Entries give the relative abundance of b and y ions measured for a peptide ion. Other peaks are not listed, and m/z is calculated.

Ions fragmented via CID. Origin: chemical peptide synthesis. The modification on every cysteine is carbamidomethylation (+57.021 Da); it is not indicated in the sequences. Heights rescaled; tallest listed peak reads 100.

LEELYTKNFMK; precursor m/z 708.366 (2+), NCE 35
> 243.134	27 = b2
> 278.153	8 = y2
> 334.183	1 = y5(2+)
> 372.177	36 = b3
> 384.707	2 = y6(2+)
> 425.222	6 = y3
> 439.237	2 = b7(2+)
> 466.239	9 = y7(2+)
> 485.261	18 = b4
> 496.258	1 = b8(2+)
> 522.781	16 = y8(2+)
> 539.265	31 = y4
> 569.793	7 = b9(2+)
> 587.302	100 = y9(2+)
> 635.313	2 = b10(2+)
> 648.324	8 = b5
> 651.824	18 = y10(2+)
> 667.360	24 = y5
> 749.372	7 = b6
> 768.407	73 = y6
> 877.467	4 = b7
> 931.471	94 = y7
> 991.509	7 = b8
> 1044.555	36 = y8
> 1138.578	16 = b9
> 1173.597	29 = y9
> 1269.618	24 = b10
> 1302.640	1 = y10

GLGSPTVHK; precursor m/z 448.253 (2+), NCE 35
> 147.113	4 = y1
> 171.113	24 = b2
> 228.134	6 = b3
> 284.172	8 = y2
> 291.174	10 = y5(2+)
> 315.166	20 = b4
> 334.690	7 = y6(2+)
> 363.201	58 = y7(2+)
> 375.201	1 = b8(2+)
> 383.240	2 = y3
> 412.219	1 = b5
> 419.743	8 = y8(2+)
> 484.288	3 = y4
> 513.267	1 = b6
> 581.341	95 = y5
> 612.335	3 = b7
> 668.373	13 = y6
> 725.394	100 = y7
> 749.394	15 = b8
> 838.478	1 = y8

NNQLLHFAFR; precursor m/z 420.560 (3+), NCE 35
> 175.119	3 = y1
> 197.116	1 = y3(2+)
> 229.093	15 = b2
> 270.650	4 = y4(2+)
> 322.187	9 = y2
> 339.180	74 = y5(2+)
> 357.152	11 = b3
> 360.693	5 = b6(2+)
> 393.224	11 = y3
> 395.722	100 = y6(2+)
> 452.264	51 = y7(2+)
> 469.746	2 = b8(2+)
> 470.236	6 = b4
> 516.293	66 = y8(2+)
> 540.293	13 = y4
> 543.280	1 = b9(2+)
> 573.314	65 = y9(2+)
> 583.320	3 = b5
> 677.352	2 = y5
> 720.379	1 = b6
> 790.436	1 = y6
> 903.520	1 = y7
> 938.484	1 = b8

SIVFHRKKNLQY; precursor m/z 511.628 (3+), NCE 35
> 182.081	8 = y1
> 201.123	18 = b2
> 300.192	4 = b3
> 310.140	1 = y2
> 370.714	1 = b6(2+)
> 423.224	1 = y3
> 434.761	2 = b7(2+)
> 447.260	3 = b4
> 475.283	9 = y7(2+)
> 498.809	7 = b8(2+)
> 537.267	1 = y4
> 543.812	10 = y8(2+)
> 555.830	1 = b9(2+)
> 584.319	2 = b5
> 612.372	4 = b10(2+)
> 617.346	25 = y9(2+)
> 665.362	1 = y5
> 666.880	100 = y10(2+)
> 676.401	75 = b11(2+)
> 723.422	1 = y11(2+)
> 740.420	1 = b6
> 793.457	1 = y6
> 868.515	1 = b7
> 949.558	1 = y7
> 1086.617	1 = y8

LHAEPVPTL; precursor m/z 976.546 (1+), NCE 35
> 322.187	7 = b3
> 330.202	26 = y3
> 429.271	1 = y4
> 451.230	26 = b4
> 526.324	28 = y5
> 548.283	4 = b5
> 647.351	100 = b6
> 655.366	5 = y6
> 726.403	6 = y7
> 744.404	2 = b7
> 845.452	21 = b8
> 863.462	8 = y8

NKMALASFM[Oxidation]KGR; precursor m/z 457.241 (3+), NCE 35
> 175.119	1 = y1
> 180.621	1 = y3(2+)
> 223.115	1 = b4(2+)
> 232.140	2 = y2
> 243.145	6 = b2
> 254.139	1 = y4(2+)
> 315.176	1 = b6(2+)
> 327.673	3 = y5(2+)
> 358.692	1 = b7(2+)
> 360.235	3 = y3
> 371.189	7 = y6(2+)
> 374.186	7 = b3
> 406.708	6 = y7(2+)
> 432.226	3 = b8(2+)
> 463.250	4 = y8(2+)
> 498.768	39 = y9(2+)
> 505.744	1 = b9(2+)
> 507.271	4 = y4
> 558.307	3 = b5
> 564.289	100 = y10(2+)
> 569.791	1 = b10(2+)
> 628.336	5 = y11(2+)
> 629.344	3 = b6
> 654.339	2 = y5
> 716.376	1 = b7
> 741.371	3 = y6
> 812.408	2 = y7
> 863.444	1 = b8
> 925.492	1 = y8
> 996.530	1 = y9
> 1010.480	1 = b9

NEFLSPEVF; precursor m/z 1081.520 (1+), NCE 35
> 391.161	7 = b3
> 394.197	1 = y3
> 491.250	79 = y4
> 504.245	4 = b4
> 578.282	29 = y5
> 591.277	24 = b5
> 688.330	2 = b6
> 691.366	7 = y6
> 817.373	11 = b7
> 838.435	11 = y7
> 916.441	100 = b8
> 967.477	2 = y8